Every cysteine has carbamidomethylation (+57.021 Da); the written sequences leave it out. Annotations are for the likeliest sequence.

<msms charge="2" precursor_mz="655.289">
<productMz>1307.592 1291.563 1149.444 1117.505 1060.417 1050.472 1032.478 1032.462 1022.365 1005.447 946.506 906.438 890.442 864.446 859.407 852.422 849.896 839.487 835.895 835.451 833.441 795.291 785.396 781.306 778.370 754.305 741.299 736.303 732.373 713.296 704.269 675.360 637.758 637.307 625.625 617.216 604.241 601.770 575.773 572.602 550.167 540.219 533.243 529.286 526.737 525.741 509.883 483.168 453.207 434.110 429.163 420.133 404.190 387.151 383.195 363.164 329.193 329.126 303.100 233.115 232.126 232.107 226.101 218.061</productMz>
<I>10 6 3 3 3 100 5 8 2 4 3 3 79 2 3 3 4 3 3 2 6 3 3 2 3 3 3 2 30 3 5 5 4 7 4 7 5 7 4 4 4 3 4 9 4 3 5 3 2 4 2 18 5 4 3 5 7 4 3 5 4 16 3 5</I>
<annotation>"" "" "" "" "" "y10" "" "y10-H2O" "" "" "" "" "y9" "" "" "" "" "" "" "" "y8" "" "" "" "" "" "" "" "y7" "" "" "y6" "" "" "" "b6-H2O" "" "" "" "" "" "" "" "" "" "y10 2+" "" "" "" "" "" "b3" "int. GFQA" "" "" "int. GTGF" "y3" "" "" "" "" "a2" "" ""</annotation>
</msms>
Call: CVCGTGFQAGPR
Estimated confidence: 0.99
Modified residues: only the fixed ones | Formula: C53H84N18O17S2 | Backbone bonds with an ion: 6 of 11 | Species: Mus musculus | Measured neutral mass: 1308.563 Da | Order not shown by the fragments: C1-V2, F7-A9, G10-R12

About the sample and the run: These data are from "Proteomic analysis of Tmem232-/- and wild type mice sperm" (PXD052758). Taxonomy: Mus musculus. The proteins had been digested by trypsin. Mass spectrometer used: timsTOF Pro. Fragment peaks have been charge-reduced to 1+ wherever their charge could be determined.